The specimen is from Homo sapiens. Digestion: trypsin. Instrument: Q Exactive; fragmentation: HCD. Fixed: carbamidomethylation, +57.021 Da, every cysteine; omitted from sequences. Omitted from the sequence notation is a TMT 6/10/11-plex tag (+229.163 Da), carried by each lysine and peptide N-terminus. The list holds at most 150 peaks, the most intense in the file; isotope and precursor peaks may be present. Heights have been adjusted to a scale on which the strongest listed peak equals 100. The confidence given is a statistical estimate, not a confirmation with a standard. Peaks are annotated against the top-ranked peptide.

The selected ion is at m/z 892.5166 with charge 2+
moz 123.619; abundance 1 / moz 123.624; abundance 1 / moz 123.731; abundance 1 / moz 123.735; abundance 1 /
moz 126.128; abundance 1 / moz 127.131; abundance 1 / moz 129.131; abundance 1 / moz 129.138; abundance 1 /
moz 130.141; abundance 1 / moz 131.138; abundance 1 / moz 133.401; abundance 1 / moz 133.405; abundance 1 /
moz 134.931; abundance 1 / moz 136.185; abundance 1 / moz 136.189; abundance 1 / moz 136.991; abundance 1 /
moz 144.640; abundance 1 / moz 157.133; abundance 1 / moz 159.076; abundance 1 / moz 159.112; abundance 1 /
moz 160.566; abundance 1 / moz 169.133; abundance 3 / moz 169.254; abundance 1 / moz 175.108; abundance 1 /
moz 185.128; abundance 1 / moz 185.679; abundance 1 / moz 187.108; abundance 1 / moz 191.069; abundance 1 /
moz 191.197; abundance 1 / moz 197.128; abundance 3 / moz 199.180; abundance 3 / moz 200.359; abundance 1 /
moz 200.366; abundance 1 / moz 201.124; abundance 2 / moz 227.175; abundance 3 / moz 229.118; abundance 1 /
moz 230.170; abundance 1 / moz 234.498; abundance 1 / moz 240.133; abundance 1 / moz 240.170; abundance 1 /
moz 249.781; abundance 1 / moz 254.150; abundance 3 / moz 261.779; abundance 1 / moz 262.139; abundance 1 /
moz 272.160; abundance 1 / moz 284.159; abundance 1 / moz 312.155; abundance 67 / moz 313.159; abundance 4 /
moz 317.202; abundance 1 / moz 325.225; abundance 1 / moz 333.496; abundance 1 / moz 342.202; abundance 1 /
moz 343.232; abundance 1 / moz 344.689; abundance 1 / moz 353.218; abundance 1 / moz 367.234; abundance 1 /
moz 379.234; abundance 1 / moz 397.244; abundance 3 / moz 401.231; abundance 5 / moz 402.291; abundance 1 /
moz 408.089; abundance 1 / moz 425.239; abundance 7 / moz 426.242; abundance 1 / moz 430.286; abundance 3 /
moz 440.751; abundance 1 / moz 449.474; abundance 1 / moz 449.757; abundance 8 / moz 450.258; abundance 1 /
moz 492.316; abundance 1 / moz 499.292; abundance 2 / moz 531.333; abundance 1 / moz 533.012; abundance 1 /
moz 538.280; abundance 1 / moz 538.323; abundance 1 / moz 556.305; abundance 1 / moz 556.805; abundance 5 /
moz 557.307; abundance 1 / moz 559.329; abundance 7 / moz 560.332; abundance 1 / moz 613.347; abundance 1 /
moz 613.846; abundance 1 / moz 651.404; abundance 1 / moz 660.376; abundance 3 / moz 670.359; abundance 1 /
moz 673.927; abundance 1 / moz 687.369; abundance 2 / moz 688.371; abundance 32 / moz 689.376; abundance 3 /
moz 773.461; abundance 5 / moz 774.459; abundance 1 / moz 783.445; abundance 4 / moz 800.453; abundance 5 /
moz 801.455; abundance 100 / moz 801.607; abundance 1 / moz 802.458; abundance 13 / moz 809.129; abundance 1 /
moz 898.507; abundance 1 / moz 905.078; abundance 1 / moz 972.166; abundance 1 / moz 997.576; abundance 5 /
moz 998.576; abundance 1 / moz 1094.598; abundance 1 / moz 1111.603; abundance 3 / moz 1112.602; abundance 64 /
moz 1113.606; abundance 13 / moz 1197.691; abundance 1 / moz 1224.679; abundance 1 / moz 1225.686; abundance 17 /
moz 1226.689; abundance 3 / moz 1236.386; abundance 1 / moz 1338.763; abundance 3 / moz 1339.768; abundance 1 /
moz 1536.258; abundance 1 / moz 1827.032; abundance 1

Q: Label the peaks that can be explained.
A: 126.13 tag reporter, 127.13 tag reporter, 129.13 tag reporter, 129.14 tag reporter, 130.14 tag reporter, 131.14 tag reporter, 157.13 int(LA-CO), 159.08 int(AS), 159.11 int(SV-CO), 169.13 int(PV-CO), 175.11 y2, 185.13 int(LA), 187.11 int(SV), 197.13 int(PV), 199.18 int(II-CO), 201.12 int(DI-CO), 227.18 int(II), 229.12 int(DI), 230.17 tag ion, 254.15 int(LAS-H2O), 262.14 y3, 272.16 int(LAS), 312.16 int(PVD), 313.16 int(PVD) isotope, 317.20 b1, 342.20 int(DII), 402.29 a2, 425.24 int(LPVD), 426.24 int(LPVD) isotope, 430.29 b2, 531.33 a3, 538.32 int(PVDII), 559.33 b3, 560.33 b3 isotope, 651.40 int(PVDIIL), 660.38 a4, 670.36 b4-H2O, 688.37 b4, 689.38 b4 isotope, 773.46 a5, 774.46 a5 isotope, 783.45 b5-H2O, 801.46 b5, 802.46 b5 isotope, 898.51 b6, 997.58 b7, 998.58 b7 isotope, 1094.60 b8-H2O, 1112.60 b8, 1113.61 b8 isotope, 1197.69 a9, 1225.69 b9, 1226.69 b9 isotope, 1338.76 b10, 1339.77 b10 isotope

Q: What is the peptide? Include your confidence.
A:
1. SLEELPVDIILASVG	0.99